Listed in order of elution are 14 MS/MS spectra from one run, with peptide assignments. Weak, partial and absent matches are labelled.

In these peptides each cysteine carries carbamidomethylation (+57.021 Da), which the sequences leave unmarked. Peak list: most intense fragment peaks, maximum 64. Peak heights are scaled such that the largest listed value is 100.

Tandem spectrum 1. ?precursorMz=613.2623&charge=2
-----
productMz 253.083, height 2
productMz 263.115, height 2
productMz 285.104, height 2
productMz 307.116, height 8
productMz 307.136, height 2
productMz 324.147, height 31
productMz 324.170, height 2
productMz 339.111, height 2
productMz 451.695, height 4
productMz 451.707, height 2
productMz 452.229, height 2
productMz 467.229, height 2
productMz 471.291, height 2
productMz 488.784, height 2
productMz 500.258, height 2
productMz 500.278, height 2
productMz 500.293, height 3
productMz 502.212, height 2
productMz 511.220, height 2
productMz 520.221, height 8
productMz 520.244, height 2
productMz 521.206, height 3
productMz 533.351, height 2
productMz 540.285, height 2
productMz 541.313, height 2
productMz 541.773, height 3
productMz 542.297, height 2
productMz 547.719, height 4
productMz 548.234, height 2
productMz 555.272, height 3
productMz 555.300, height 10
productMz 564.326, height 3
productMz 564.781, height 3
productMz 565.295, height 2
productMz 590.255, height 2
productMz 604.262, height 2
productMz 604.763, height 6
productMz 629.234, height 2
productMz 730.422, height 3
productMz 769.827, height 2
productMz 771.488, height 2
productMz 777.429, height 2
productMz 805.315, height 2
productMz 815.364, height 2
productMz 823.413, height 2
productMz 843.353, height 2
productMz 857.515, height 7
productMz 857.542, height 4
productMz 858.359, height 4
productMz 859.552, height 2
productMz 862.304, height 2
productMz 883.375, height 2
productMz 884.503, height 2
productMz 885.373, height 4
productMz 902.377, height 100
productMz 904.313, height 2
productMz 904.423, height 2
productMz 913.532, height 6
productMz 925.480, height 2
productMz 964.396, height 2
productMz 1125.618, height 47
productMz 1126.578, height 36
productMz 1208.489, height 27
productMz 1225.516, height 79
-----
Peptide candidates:
- WHPY(ph)TNTAR - probable, 90%
What each peak is: b_2 (324.147) | y_7 2+ (451.695) | y_8-H2O 2+ (511.220) | y_8 2+ (520.221) | p-H2O 2+ (604.262) | y_6 (805.315) | b_6-NH3 (862.304) | y_7 (902.377) | p (1225.516)

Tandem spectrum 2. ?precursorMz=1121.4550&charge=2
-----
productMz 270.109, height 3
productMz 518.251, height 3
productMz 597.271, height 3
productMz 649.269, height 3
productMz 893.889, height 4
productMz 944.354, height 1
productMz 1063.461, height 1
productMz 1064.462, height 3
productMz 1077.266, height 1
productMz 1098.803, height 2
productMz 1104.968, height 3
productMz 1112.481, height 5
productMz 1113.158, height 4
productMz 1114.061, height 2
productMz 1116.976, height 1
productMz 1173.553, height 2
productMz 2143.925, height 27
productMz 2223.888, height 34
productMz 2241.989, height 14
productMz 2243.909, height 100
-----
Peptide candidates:
- ETQTHENMSQLS(ph)EEEQNK - outside chance, 30%
- ETQTHENMS(ph)QLSEEEQNK - outside chance, 30%
Localization is not certain.
What each peak is for the leading candidate: y_4 (518.251) | b_5 (597.271) | y_10-H3PO4 (1173.553)

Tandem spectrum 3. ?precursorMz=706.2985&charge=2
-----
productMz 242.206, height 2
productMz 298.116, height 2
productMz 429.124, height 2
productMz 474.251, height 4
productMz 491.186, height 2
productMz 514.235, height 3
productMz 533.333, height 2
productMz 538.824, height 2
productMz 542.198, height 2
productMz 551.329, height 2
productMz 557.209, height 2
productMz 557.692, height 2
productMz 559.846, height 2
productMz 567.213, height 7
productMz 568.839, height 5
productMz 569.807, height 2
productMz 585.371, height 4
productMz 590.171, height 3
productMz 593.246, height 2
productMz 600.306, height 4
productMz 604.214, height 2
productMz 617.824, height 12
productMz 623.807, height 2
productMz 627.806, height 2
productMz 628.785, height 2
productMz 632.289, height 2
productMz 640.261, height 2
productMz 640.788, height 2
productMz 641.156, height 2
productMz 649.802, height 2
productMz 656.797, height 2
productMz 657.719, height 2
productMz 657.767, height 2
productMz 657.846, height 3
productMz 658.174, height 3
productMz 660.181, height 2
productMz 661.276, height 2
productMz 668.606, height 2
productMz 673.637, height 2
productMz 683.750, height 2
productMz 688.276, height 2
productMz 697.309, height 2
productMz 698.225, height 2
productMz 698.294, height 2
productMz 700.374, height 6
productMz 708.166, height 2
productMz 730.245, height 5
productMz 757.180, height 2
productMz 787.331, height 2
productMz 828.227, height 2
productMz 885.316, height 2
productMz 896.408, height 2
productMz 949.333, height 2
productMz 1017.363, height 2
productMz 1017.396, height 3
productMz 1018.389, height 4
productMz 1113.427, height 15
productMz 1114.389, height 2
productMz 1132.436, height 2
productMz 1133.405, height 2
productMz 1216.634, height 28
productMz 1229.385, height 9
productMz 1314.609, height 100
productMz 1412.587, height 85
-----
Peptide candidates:
- GAVAPCQSS(ph)PMAR - favoured, 65%
- GAVAPCQS(ph)SPMAR - outside chance, 25%
Localization is not certain.
What each peak is for the leading candidate: y_4 (474.251) | y_9 2+ (557.209) | y_12-H3PO4 2+ (628.785) | b_10-H2O (1017.396) | b_10-NH3 (1018.389) | y_9 (1113.427)

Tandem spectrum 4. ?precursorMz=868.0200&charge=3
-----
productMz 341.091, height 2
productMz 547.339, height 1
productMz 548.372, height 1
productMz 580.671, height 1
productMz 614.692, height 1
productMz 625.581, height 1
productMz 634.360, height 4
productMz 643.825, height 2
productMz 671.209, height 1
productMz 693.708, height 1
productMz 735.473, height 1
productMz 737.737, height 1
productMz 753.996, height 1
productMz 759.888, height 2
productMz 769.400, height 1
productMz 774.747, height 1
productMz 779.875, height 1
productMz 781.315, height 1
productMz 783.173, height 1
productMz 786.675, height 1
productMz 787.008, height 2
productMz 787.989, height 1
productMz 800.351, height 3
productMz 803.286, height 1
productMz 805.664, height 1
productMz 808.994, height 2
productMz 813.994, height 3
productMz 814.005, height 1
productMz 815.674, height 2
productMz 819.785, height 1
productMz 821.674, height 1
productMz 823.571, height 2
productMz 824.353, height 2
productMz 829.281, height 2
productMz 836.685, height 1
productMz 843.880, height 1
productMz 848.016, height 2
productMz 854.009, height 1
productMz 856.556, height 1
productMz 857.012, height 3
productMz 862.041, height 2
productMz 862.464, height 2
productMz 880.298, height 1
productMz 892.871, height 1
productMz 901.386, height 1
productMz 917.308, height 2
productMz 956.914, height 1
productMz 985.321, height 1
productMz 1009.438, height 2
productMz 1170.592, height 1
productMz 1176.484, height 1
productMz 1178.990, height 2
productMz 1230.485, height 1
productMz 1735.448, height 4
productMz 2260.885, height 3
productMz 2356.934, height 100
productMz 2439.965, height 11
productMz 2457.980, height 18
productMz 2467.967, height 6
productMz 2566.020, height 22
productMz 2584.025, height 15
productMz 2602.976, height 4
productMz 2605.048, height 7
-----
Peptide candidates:
- GSTPY(ph)SQDSAY(ph)SSSTTSTSFKPR - outside chance, 35%
- GST(ph)PYSQDSAY(ph)SSSTTSTSFKPR - outside chance, 5%
- GSTPYS(ph)QDSAY(ph)SSSTTSTSFKPR - outside chance, 5%
Localization is not certain.
What each peak is for the leading candidate: internal PY(ph) (341.091) | y_4 (547.339) | y_5 (634.360) | internal PY(ph)SQD (671.209) | y_14 2+ (800.351) | y_15 2+ (843.880) | y_16-NH3 2+ (892.871) | y_16 2+ (901.386) | y_17-NH3 2+ (956.914) | b_9-H2O (985.321) | y_20 2+ (1178.990) | y_20 (2356.934) | y_21-H2O (2439.965) | y_21 (2457.980)

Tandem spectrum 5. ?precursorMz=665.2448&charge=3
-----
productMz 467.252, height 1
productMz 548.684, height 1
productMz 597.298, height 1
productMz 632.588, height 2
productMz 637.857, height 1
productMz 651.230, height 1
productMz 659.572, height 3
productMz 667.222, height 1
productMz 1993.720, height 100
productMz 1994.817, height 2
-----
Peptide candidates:
- GYDRY(ph)EDY(ph)DYRYR - outside chance, 10%
- GY(ph)DRYEDY(ph)DYRYR - outside chance, 10%
- GYDRYEDY(ph)DY(ph)RYR - outside chance, 10%
- GYDRYEDY(ph)DYRY(ph)R - outside chance, 5%
Localization is not certain.
What each peak is for the leading candidate: p-H3PO4 3+ (632.588) | p-NH3 3+ (659.572) | p (1993.720)

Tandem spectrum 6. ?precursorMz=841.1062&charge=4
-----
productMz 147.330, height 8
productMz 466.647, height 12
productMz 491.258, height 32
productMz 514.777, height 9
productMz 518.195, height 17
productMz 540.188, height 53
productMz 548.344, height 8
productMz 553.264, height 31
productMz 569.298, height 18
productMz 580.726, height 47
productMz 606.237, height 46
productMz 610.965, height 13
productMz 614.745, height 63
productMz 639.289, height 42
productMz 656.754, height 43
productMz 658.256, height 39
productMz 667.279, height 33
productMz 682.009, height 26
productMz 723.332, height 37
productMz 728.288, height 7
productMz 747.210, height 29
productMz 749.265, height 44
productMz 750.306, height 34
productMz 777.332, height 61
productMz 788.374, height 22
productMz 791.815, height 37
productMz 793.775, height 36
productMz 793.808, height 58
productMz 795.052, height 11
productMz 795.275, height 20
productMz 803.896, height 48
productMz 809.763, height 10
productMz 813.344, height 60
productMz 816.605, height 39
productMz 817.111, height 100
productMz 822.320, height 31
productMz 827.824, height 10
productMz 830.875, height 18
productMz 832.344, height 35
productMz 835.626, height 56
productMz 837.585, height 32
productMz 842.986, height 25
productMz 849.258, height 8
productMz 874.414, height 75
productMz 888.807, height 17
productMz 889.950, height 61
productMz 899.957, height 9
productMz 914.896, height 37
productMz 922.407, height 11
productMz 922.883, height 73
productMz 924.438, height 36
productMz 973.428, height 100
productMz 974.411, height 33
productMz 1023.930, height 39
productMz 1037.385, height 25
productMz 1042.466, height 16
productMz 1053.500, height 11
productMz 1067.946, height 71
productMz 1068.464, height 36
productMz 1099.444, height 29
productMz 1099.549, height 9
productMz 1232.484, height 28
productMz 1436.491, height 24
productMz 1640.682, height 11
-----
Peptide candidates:
- DSTSQHDDDNISTTSGFSSRASDKDIT(ph)VS(ph)K - outside chance, 25%
- DSTSQHDDDNISTTSGFSSRAS(ph)DKDITVS(ph)K - outside chance, 10%
- DSTSQHDDDNISTTSGFSS(ph)RASDKDITVS(ph)K - outside chance, 5%
- DSTSQHDDDNISTTSGFS(ph)SRASDKDITVS(ph)K - outside chance, 5%
Localization is not certain.
What each peak is for the leading candidate: b_11-NH3 2+ (606.237) | b_11 2+ (614.745) | b_12 2+ (658.256) | b_14-H2O 2+ (750.306) | y_13 2+ (777.332) | b_15-H2O 2+ (793.808) | p-H3PO4 4+ (816.605) | y_6 (822.320) | y_16 2+ (922.883) | y_17-H3PO4 2+ (924.438) | y_17 2+ (973.428) | y_18 2+ (1023.930)

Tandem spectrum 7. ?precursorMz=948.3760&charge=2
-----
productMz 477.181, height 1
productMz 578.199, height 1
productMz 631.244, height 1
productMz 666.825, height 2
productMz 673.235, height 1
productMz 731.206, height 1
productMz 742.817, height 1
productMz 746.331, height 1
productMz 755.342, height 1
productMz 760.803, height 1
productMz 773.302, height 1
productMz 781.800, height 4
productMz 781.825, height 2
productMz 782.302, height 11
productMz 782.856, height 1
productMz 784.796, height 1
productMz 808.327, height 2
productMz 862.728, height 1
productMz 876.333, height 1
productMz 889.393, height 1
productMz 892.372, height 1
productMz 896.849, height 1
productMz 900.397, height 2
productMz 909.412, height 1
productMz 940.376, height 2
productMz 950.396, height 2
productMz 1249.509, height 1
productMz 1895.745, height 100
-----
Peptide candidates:
- DGTGHYLCNACGLYS(ph)K - uncertain, 40%
- DGTGHYLCNACGLY(ph)SK - outside chance, 20%
Localization is not certain.
What each peak is for the leading candidate: y_3 (477.181) | b_6 (631.244) | p (1895.745)

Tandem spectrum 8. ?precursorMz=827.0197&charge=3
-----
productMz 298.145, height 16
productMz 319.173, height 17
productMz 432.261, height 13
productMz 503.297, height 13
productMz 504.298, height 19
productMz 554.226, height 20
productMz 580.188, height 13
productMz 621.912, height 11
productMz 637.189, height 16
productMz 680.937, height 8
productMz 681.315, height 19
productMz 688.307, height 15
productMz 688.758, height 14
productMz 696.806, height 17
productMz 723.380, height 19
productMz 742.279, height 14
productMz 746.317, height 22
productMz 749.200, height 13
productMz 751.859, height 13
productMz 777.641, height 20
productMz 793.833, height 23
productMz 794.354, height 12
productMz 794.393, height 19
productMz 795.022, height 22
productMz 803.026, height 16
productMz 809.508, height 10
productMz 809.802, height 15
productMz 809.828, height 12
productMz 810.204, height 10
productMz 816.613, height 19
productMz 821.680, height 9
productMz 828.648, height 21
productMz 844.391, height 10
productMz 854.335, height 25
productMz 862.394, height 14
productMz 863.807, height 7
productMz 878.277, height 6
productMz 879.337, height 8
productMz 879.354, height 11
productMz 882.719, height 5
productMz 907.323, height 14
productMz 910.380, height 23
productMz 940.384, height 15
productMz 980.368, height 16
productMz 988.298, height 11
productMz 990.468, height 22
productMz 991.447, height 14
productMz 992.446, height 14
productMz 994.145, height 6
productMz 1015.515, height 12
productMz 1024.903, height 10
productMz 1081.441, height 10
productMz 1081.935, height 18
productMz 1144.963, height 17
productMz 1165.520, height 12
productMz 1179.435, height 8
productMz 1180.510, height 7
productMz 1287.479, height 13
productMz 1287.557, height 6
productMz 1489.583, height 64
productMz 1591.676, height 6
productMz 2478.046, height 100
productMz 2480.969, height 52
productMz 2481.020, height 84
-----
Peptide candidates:
- SRSESDLSQPES(ph)DEEGYALSGR - probable, 85%
What each peak is: y_3 (319.173) | y_4 (432.261) | y_5 (503.297) | y_7 (723.380) | p-H3PO4 3+ (794.354) | b_8-H2O (844.391) | b_8 (862.394) | b_17-NH3 2+ (980.368) | b_9 (990.468) | y_11-H3PO4 (1165.520) | y_13 (1489.583)

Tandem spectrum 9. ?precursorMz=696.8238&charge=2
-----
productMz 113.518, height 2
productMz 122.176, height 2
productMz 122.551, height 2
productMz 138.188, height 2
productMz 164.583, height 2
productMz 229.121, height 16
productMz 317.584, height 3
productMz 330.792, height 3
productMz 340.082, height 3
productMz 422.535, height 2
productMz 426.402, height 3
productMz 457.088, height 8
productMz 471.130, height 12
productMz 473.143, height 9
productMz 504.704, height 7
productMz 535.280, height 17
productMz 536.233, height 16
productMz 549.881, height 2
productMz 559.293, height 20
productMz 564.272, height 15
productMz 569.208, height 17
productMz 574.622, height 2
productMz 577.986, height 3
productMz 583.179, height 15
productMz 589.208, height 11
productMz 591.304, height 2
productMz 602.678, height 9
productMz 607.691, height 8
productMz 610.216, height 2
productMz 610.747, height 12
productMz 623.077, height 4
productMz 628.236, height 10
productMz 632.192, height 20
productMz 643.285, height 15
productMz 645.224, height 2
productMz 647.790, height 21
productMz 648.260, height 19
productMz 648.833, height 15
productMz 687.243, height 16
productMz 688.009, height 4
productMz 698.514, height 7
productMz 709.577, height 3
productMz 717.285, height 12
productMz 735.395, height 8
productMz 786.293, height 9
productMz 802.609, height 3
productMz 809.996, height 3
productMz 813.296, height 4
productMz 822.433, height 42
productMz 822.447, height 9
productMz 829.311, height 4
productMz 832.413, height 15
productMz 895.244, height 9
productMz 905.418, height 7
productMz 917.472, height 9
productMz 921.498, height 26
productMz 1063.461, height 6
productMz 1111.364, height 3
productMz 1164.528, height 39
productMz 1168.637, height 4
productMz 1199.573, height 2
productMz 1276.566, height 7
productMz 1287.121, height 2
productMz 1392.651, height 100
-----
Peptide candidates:
- VEY(ph)VSSLSSSVR - probable, 90%
What each peak is: b_2 (229.121) | y_5 (535.280) | y_7 (735.395) | y_8 (822.433) | y_9 (921.498) | y_10 (1164.528) | y_11-NH3 (1276.566)

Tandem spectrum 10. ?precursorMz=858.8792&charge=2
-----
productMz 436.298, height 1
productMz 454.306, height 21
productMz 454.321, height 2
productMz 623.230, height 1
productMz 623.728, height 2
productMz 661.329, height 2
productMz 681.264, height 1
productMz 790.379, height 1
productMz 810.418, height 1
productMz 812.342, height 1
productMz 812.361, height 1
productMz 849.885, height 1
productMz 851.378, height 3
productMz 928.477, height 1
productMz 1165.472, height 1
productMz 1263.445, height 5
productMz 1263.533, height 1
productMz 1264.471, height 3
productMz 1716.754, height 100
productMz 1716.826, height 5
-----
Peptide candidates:
- RFIEDEDY(ph)DPPIK - probable, 90%
What each peak is: y_4 (454.306) | b_9-H2O 2+ (623.230) | b_9-NH3 2+ (623.728) | b_5 (661.329) | b_6 (790.379) | y_6 (812.361) | p-H2O 2+ (849.885) | b_9 (1263.445) | p (1716.754)

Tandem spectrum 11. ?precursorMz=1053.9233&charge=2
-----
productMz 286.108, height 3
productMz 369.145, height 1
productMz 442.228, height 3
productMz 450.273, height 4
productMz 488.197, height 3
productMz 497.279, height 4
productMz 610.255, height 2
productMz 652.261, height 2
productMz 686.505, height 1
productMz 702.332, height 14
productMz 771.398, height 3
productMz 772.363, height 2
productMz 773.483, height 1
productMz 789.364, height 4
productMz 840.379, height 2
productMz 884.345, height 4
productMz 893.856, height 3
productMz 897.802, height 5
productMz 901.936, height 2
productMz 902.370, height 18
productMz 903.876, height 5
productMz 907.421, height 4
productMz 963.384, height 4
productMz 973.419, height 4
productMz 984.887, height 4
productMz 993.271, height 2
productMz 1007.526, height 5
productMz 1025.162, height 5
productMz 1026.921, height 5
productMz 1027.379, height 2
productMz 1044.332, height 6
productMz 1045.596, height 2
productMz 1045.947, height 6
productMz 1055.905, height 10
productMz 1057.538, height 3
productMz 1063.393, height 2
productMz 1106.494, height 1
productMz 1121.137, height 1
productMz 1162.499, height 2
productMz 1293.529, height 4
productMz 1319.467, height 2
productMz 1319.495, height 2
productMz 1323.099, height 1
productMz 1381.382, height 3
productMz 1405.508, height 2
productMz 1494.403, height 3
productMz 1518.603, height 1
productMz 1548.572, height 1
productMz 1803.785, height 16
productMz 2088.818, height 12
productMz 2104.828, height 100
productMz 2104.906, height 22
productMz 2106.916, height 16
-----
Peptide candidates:
- SSEPSTLSNEEYMY(ph)AYR - uncertain, 40%
- SSEPSTLSNEEYMYAY(ph)R - uncertain, 40%
- SSEPSTLSNEEY(ph)MYAYR - outside chance, 10%
Localization is not certain.
What each peak is for the leading candidate: b_3-H2O (286.108) | b_5 (488.197) | b_7 (702.332) | b_8 (789.364) | y_14-NH3 2+ (893.856) | y_14 2+ (902.370) | y_10 (1405.508) | y_11 (1518.603)

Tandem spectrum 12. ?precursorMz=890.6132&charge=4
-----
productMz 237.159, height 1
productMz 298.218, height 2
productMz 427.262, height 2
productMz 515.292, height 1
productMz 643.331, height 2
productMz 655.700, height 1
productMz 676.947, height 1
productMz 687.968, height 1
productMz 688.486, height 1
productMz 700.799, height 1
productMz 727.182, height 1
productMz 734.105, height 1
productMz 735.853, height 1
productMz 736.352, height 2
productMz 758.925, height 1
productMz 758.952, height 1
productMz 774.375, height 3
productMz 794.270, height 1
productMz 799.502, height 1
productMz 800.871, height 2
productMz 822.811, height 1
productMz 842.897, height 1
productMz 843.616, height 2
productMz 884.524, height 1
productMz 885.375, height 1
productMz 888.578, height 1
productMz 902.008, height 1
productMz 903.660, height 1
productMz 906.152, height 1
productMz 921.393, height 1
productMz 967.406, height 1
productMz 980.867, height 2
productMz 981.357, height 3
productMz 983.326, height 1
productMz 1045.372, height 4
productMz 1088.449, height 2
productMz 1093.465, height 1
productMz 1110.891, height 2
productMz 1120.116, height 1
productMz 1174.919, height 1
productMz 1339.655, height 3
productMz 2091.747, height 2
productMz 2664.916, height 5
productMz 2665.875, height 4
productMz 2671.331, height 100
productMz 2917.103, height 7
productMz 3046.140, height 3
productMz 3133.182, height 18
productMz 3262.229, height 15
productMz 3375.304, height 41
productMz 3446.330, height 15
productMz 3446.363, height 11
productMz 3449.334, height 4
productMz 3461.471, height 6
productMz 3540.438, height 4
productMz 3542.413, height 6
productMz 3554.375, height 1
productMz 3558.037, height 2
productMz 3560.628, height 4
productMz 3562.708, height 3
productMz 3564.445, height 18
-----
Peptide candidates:
- IALESEGRPEEQMESDNCSGGDDDWTHLSS(ph)K - outside chance, 35%
- IALESEGRPEEQMESDNCSGGDDDWTHLS(ph)SK - outside chance, 25%
- IALESEGRPEEQMESDNCSGGDDDWT(ph)HLSSK - outside chance, 10%
- IALESEGRPEEQMESDNCS(ph)GGDDDWTHLSSK - outside chance, 10%
Localization is not certain.
What each peak is for the leading candidate: b_3 (298.218) | b_4 (427.262) | b_6 (643.331) | b_13 2+ (735.853) | y_14 2+ (822.811) | y_23 3+ (902.008) | y_7-NH3 (921.393) | y_17 2+ (980.867) | y_18 2+ (1045.372) | y_19 2+ (1110.891) | y_20 2+ (1174.919) | b_12 (1339.655) | y_25 (2917.103) | y_26 (3046.140) | y_27 (3133.182) | y_28 (3262.229) | y_29 (3375.304) | y_30 (3446.330)

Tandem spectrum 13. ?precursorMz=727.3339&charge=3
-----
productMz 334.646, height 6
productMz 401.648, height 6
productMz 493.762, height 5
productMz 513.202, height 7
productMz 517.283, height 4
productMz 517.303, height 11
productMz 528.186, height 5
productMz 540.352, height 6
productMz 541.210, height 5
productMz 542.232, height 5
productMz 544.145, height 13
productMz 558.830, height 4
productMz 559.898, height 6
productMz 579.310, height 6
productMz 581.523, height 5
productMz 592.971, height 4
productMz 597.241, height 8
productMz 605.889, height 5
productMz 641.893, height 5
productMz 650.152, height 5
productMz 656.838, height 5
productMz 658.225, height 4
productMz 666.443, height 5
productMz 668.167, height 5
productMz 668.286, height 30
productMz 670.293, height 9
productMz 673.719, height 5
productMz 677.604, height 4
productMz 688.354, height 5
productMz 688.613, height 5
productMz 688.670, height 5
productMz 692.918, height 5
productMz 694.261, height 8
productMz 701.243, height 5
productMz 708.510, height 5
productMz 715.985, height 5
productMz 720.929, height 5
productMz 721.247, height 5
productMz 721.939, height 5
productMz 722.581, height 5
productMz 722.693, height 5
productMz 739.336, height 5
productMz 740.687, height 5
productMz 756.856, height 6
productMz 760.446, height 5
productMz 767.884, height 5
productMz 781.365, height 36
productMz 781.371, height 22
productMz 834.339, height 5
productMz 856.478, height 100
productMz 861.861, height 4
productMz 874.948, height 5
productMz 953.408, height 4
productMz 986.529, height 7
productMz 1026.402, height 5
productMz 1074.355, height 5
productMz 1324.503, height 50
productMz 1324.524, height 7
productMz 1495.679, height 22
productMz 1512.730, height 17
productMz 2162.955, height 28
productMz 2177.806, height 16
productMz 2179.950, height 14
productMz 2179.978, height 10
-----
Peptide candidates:
- HIDCAAIY(ph)GNEPEIGEALK - probable, 90%
What each peak is: b_6 2+ (334.646) | y_5 (517.303) | internal IY(ph)GN (528.186) | b_9 2+ (541.210) | internal Y(ph)GNE (544.145) | b_5 (597.241) | b_6 (668.286) | y_13 2+ (756.856) | b_7 (781.365) | y_8 (856.478) | b_11 (1324.503) | y_13-NH3 (1495.679) | p (2179.978)

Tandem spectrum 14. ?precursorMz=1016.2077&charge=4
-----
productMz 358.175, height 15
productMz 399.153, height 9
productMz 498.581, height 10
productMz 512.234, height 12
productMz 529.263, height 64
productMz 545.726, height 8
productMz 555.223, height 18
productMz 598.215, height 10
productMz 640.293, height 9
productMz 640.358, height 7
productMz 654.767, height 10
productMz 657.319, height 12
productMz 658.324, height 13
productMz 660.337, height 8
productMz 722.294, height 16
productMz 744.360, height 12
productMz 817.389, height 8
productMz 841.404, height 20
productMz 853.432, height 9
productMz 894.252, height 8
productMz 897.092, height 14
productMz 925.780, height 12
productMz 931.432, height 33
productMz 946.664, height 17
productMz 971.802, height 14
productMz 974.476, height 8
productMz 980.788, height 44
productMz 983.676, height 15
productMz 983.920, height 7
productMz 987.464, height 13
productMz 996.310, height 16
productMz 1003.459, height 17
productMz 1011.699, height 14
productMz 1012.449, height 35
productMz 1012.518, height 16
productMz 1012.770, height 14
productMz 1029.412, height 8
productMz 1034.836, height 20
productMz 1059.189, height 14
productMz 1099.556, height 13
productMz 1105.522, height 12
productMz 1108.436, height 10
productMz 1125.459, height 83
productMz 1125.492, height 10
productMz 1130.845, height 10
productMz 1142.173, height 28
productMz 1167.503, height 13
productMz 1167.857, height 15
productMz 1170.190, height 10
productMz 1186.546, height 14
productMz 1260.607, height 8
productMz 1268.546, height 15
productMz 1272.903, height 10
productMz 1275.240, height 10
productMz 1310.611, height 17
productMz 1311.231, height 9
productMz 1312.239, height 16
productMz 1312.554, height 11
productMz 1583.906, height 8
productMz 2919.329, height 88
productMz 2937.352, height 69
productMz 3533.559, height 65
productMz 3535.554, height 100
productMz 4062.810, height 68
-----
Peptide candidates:
- KDPEERPTFEYLQSFLEDYFTATEPQY(ph)QPGENL - uncertain, 60%
What each peak is: y_5-NH3 (512.234) | y_5 (529.263) | y_6-NH3 (640.293) | y_6 (657.319) | b_12-H2O 2+ (744.360) | b_13 2+ (817.389) | p-H2O 4+ (1011.699) | y_9-NH3 (1108.436) | y_9 (1125.459) | b_31 3+ (1272.903) | b_24-H2O (2919.329) | b_24 (2937.352) | b_28 (3533.559)

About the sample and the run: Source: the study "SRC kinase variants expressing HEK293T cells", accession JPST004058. Organism(s): Homo sapiens. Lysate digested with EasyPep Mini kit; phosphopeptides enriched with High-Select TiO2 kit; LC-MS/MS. Sample details: strain: HEK293T; material: cell lysate; extract: TiO2 phosphopeptide enrichment. Protease for the digest: trypsin.